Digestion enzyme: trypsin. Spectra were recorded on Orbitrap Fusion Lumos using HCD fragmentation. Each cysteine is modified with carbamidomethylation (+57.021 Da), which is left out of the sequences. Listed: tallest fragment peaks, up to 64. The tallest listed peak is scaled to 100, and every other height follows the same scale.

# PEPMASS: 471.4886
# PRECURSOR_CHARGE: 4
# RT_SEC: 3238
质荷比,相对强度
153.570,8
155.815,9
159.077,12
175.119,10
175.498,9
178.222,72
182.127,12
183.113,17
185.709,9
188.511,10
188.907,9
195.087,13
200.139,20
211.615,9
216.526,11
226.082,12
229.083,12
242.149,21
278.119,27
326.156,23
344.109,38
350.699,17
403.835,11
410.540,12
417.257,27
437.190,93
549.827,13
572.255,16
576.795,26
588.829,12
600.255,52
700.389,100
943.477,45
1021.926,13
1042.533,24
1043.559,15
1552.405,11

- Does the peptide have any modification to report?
  Yes, a diglycine remnant of ubiquitin on K13.

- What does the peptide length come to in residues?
  A total of 14 residues.

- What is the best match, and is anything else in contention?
  HGNQYIQVNEPWK(gg)R 99%

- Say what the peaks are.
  {"y1": 175.119, "b2": 195.087, "int. IQ": 242.149, "y4²⁺": 350.699, "y2": 417.257, "b4": 437.190, "a5": 572.255, "y8-H2O²⁺": 576.795, "b5": 600.255, "y4": 700.389, "y6": 943.477, "y7": 1042.533}

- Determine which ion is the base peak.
  You are looking at y4 at m/z 700.389, which corresponds to the last 4 residues (PWKR), charge 1+.

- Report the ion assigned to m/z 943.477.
  The ion y6 accounts for m/z 943.477: the last 6 residues (NEPWKR), charge 1+.

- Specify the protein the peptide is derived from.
  Methionine--tRNA ligase, cytoplasmic (MARS1, P56192), residues 714 to 727.